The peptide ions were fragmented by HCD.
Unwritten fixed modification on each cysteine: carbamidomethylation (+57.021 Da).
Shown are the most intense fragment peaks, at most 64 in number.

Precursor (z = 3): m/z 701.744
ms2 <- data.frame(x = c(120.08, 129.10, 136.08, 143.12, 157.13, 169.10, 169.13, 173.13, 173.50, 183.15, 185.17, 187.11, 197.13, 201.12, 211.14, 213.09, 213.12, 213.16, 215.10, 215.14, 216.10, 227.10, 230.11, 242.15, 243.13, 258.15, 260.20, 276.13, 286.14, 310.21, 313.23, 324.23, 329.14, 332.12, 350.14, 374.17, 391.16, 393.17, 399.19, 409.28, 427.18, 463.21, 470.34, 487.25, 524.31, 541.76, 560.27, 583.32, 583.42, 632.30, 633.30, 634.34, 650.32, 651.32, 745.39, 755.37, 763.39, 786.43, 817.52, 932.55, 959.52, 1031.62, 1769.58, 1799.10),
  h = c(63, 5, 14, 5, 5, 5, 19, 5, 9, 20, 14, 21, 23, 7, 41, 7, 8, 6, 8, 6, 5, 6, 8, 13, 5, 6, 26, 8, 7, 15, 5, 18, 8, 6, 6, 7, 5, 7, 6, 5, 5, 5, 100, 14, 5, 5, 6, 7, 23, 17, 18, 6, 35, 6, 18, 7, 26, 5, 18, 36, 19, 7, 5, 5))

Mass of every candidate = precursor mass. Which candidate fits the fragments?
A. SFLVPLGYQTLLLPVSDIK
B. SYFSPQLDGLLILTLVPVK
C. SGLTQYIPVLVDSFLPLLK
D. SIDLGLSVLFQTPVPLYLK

It is C, SGLTQYIPVLVDSFLPLLK. Ion types: b and y; matched: 1 for A, 0 for B, 11 for C and 2 for D.

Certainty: 0.99
Assignments: 120.08 imm. F; 129.10 y1-H2O; 136.08 imm. Y; 169.13 int. PV-CO; 183.15 int. IP-CO; 185.17 int. VL-CO; 187.11 int. VD-CO; 197.13 int. PV; 211.14 int. IP; 213.16 int. VL; 215.10 int. VD; 215.14 int. LT; 230.11 int. TQ; 258.15 b3; 260.20 y2; 310.21 int. IPV; 324.23 int. LPL; 332.12 int. DSF-H2O; 350.14 int. DSF; 393.17 int. TQY; 470.34 y4; 487.25 b5; 524.31 int. PVLVD; 583.42 y5; 632.30 b6-H2O; 650.32 b6; 745.39 b7-H2O; 763.39 b7; 817.52 y7; 932.55 y8; 959.52 b9; 1031.62 y9